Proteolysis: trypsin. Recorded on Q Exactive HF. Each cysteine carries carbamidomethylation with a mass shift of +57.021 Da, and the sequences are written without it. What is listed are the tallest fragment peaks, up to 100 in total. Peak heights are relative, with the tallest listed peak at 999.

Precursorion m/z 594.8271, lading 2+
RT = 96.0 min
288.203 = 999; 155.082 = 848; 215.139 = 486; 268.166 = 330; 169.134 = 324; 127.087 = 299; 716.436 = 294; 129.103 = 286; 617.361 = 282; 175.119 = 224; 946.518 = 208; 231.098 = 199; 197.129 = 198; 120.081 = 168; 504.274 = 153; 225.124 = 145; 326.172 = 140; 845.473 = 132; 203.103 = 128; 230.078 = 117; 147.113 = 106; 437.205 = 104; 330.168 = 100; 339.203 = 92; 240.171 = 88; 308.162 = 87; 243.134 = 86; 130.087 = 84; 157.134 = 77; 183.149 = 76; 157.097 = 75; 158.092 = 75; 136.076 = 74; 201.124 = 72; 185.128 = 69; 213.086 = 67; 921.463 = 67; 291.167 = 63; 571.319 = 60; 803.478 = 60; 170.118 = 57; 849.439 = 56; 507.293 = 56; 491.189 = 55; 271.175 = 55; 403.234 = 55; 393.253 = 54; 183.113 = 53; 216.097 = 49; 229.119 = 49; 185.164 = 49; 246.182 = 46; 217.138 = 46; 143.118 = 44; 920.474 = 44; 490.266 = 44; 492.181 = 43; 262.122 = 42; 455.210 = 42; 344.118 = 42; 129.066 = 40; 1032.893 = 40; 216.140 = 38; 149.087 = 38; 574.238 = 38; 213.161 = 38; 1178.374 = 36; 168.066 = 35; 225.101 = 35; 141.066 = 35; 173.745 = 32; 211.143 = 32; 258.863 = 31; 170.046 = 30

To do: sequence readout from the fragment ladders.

The precursor appears at m/z 594.8271 with charge 2+; its neutral mass is 1187.640 Da.

Beginning at water plus a proton (19.018), read the y ions from the C-terminus:
y1 175.119: +156.101 = R
y2 288.203: +113.084 = L/I
y3 403.234: +115.031 = D
y4 504.274: +101.040 = T
y5 617.361: +113.087 = L/I
y6 716.436: +99.075 = V
y7 845.473: +129.037 = E
y8 946.518: +101.045 = T
End of the y ladder to MH+: 242.13 = perhaps E + L/I, or K + N (order unknown)

What the steps support is [242.13]TEVLTDLR; they leave the rest open. L = Leu or Ile.

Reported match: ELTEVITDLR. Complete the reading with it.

242.13 Da is EL, whose residues add up to 242.127.
Total: 1187.640 Da calculated, 1187.640 Da from the precursor.

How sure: 99%
Ions assigned:
y2: 288.203
a2: 215.139
y6: 716.436
y5: 617.361
y1: 175.119
y8: 946.518
y4: 504.274
b2-H2O: 225.124
b3-H2O: 326.172
y7: 845.473
int. TEV: 330.168
b2: 243.134
y1-NH3: 158.092
y2-NH3: 271.175
y3: 403.234
b4-H2O: 455.210